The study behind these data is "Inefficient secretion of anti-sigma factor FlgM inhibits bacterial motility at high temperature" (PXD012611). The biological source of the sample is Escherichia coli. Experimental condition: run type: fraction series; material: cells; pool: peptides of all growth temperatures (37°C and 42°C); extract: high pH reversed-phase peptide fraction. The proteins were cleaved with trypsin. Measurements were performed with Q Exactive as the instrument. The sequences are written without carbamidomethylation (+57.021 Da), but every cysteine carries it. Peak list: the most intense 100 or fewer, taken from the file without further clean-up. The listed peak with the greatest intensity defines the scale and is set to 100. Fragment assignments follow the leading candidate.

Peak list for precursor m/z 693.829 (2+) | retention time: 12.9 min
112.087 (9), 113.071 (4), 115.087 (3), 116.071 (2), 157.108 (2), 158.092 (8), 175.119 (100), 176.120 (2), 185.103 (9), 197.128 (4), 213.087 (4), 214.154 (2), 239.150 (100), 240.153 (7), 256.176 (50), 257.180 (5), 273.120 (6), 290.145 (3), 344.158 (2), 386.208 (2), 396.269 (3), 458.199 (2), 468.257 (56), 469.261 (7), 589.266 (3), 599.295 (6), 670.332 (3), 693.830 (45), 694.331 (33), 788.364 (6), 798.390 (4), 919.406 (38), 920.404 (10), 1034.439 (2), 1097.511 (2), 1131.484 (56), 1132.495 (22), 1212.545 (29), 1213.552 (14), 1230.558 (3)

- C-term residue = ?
  R, arginine.

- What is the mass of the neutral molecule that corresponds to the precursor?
  Using (m/z − 1.00728) × 2, the mass is 1385.643 Da.

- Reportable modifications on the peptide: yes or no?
  No, none.

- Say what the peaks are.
  175.12  y1
290.15  y2
589.27  y5
788.36  y7
919.41  y8
1034.44  y9
1131.48  y10
256.18  b2
468.26  b4
599.30  b5
670.33  b6
798.39  b7
1097.51  b10
1212.55  b11
157.11  y1-18
158.09  y1-17
273.12  y2-17
344.16  y3-17
458.20  y4-17
239.15  b2-17
693.83  parent^2
213.09  internal PD
112.09  R-17 immonium
176.12  y1 isotope
240.15  b2-17 isotope
257.18  b2 isotope
469.26  b4 isotope
694.33  parent^2 isotope
920.40  y8 isotope
1132.50  y10 isotope
1213.55  b11 isotope

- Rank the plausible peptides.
  VRPDMAQNNADR
Conf.: firm

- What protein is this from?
  Antigen 43 (flu, P39180), residues 615 to 626.

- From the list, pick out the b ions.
  b2, b4, b5, b6, b7, b10 and b11.

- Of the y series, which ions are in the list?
  y1, y2, y5, y7, y8, y9 and y10.